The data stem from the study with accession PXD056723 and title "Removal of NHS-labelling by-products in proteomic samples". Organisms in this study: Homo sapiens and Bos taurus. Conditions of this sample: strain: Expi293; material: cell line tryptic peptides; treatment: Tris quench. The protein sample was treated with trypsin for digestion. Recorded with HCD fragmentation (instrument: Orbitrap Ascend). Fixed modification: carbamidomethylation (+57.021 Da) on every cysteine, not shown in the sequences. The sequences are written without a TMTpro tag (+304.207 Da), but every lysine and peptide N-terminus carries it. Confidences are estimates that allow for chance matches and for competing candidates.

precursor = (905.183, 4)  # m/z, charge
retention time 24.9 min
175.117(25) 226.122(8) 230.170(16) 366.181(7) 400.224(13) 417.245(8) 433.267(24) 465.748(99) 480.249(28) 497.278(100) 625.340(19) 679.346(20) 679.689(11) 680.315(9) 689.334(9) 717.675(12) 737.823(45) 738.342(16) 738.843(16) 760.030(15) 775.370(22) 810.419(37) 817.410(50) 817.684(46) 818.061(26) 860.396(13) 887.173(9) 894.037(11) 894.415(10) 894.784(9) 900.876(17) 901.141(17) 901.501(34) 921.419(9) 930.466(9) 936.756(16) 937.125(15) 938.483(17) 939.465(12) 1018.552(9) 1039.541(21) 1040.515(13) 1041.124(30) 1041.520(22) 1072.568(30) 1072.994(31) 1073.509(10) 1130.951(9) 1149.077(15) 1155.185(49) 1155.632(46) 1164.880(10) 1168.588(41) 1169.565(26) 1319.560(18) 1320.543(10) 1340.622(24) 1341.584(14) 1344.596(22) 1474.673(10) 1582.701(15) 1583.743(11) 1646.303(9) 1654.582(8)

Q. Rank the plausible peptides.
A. QPREDGNEEDKENQGDETQGQQPPQR, 0.99

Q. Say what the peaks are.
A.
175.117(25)[y1] 226.122(8)[?] 230.170(16)[?] 366.181(7)[?] 400.224(13)[y3] 417.245(8)[?] 433.267(24)[b1] 465.748(99)[b5^2] 480.249(28)[y4-NH3] 497.278(100)[y4] 625.340(19)[y5] 679.346(20)[b12^3] 679.689(11)[?] 680.315(9)[b9^2] 689.334(9)[?] 717.675(12)[?] 737.823(45)[?] 738.342(16)[?] 738.843(16)[?] 760.030(15)[b14^3] 775.370(22)[?] 810.419(37)[y7] 817.410(50)[b16^3] 817.684(46)[?] 818.061(26)[?] 860.396(13)[b17^3] 887.173(9)[?] 894.037(11)[?] 894.415(10)[?] 894.784(9)[?] 900.876(17)[?] 901.141(17)[?] 901.501(34)[?] 921.419(9)[?] 930.466(9)[?] 936.756(16)[?] 937.125(15)[?] 938.483(17)[y8] 939.465(12)[?] 1018.552(9)[?] 1039.541(21)[y9] 1040.515(13)[?] 1041.124(30)[?] 1041.520(22)[?] 1072.568(30)[?] 1072.994(31)[?] 1073.509(10)[b23^3] 1130.951(9)[?] 1149.077(15)[?] 1155.185(49)[?] 1155.632(46)[?] 1164.880(10)[?] 1168.588(41)[y10] 1169.565(26)[?] 1319.560(18)[?] 1320.543(10)[?] 1340.622(24)[y12] 1341.584(14)[?] 1344.596(22)[?] 1474.673(10)[b10] 1582.701(15)[y14] 1583.743(11)[?] 1646.303(9)[?] 1654.582(8)[?]

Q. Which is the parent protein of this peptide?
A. Y-box-binding protein 1 (YBX1, P67809, Homo sapiens), residues 254 to 279 (not unique: other genes encoding it, 1).

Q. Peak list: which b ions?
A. b1, b5, b9, b10, b12, b14, b16, b17 and b23.

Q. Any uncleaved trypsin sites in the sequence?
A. Uncut after R3 and K11; total 2.